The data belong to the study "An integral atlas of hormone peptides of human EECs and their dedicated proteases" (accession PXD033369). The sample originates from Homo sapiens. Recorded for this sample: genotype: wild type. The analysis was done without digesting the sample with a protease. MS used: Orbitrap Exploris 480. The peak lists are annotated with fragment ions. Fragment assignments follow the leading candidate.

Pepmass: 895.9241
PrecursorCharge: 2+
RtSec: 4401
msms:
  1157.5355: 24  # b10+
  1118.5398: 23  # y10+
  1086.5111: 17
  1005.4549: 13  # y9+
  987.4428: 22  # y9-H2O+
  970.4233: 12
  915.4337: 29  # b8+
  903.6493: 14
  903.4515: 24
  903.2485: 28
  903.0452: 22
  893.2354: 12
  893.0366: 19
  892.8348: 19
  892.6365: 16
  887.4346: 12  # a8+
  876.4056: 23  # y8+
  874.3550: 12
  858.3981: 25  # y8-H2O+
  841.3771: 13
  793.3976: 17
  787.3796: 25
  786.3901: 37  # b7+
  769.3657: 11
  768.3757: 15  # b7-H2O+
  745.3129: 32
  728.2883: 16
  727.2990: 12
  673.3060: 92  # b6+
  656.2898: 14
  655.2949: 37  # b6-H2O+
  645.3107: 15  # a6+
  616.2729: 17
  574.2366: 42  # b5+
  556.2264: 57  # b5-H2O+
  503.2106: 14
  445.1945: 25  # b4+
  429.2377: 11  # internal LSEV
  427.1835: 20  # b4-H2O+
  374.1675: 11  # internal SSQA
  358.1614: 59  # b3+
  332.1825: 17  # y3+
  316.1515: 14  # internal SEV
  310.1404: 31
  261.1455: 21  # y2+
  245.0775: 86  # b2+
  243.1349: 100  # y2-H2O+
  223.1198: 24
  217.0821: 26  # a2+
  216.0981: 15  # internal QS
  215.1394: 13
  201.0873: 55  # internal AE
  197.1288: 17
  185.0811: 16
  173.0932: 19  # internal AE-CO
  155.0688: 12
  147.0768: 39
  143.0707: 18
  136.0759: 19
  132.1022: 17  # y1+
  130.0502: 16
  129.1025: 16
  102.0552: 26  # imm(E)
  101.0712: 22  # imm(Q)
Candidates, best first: {"DELSEVLENQSSQAEL": "high"}
Monoisotopic mass: 1789.8218 Da
Error: +6.6 ppm
Intensity explained: 63%
Taxon: Homo sapiens
Residues whose order the peaks leave open: D1-E2, N9-Q10, S11-Q13